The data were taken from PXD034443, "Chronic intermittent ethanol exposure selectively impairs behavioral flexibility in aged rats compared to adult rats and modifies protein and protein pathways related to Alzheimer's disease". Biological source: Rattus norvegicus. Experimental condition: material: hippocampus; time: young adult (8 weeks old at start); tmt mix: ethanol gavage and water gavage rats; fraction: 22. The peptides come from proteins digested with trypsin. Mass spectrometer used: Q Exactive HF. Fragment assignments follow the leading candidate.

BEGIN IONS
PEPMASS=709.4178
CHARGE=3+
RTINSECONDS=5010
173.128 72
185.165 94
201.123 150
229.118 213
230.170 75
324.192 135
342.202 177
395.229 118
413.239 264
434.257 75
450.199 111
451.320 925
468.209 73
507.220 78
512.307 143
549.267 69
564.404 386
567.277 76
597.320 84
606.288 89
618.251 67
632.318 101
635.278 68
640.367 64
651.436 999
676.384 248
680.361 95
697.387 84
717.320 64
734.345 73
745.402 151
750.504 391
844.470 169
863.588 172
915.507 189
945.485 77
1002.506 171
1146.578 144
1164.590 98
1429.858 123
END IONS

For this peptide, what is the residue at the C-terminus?
Lysine (K).

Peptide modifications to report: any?
Reportable modification: yes; a TMTpro tag on K18.

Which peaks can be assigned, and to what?
mz,ion
201.123,a2+
229.118,b2+
324.192,b3-H2O+
342.202,b3+
395.229,b4-H2O+
413.239,b4+
451.320,y1+
468.209,int PPDGT
512.307,b5+
564.404,y2+
567.277,int PPDGTV
640.367,b6+
651.436,y3+
680.361,b7-NH3+
697.387,b7+
750.504,y4+
863.588,y5+
1146.578,b12-H2O+
1164.590,b12+
1429.858,y11+

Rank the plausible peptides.
EVIAVQGPPDGTVLVSIK[+304.2071] (99%)

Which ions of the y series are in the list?
y1, y2, y3, y4, y5 and y11.

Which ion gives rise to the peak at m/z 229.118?
m/z 229.118, ion b2+, the first 2 residues (EV), charge 1+.

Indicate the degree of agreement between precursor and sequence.
Referenced to the computed m/z of 709.4179, the error is -0.2 ppm.

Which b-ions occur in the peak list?
b2, b3, b4, b5, b6, b7 and b12.